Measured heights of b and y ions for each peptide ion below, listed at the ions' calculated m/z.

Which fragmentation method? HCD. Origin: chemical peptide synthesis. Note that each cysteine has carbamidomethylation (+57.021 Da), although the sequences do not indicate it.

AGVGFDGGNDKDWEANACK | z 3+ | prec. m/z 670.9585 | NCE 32
129.066	6	b2
147.113	17	y1
228.134	10	b3
285.156	8	b4
307.143	28	y2
378.181	17	y3
492.223	11	y4
563.261	21	y5
618.769	3	y10(2+)
675.791	5	y11(2+)
692.303	15	y6
704.302	6	y12(2+)
732.812	42	y13(2+)
790.326	39	y14(2+)
863.860	18	y15(2+)
878.383	13	y7
892.371	100	y16(2+)
941.905	5	y17(2+)
970.416	6	y18(2+)
993.409	15	y8
1121.504	8	y9
1236.531	3	y10

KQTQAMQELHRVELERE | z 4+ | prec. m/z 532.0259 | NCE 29
148.060	5	y1
243.637	6	b4(2+)
257.161	3	b2
279.156	8	b5(2+)
304.162	2	y2
344.676	4	b6(2+)
356.525	5	y8(3+)
358.208	3	b3
394.219	7	y9(3+)
408.705	3	b7(2+)
433.204	1	y3
437.233	3	y10(3+)
451.235	4	b11(3+)
465.754	12	y7(2+)
473.227	3	b8(2+)
479.920	5	y11(3+)
484.258	1	b12(3+)
486.267	15	b4
523.600	10	y12(3+)
534.283	56	y8(2+)
546.288	6	y4
547.279	6	y13(3+)
557.304	60	b5
590.825	53	y9(2+)
598.298	3	b10(2+)
623.648	16	y15(3+)
655.347	97	y10(2+)
675.331	2	y5
676.349	2	b11(2+)
688.345	18	b6
719.376	100	y11(2+)
774.399	3	y6
784.896	22	y12(2+)
790.404	1	b13(2+)
816.403	4	b7
820.415	15	y13(2+)
884.444	3	y14(2+)
945.446	3	b8

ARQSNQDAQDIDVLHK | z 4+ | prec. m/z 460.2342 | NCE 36
147.113	21	y1
228.146	48	b2
248.666	6	y4(2+)
279.143	19	b5(2+)
284.172	99	y2
306.179	3	y5(2+)
343.172	7	b6(2+)
356.204	43	b3
362.721	6	y6(2+)
397.256	49	y3
400.686	4	b7(2+)
420.235	10	y7(2+)
443.236	58	b4
484.264	3	y8(2+)
496.324	38	y4
519.783	5	y9(2+)
557.279	73	b5
611.351	100	y5
685.338	7	b6
724.435	25	y6
800.365	14	b7
839.462	49	y7
967.521	2	y8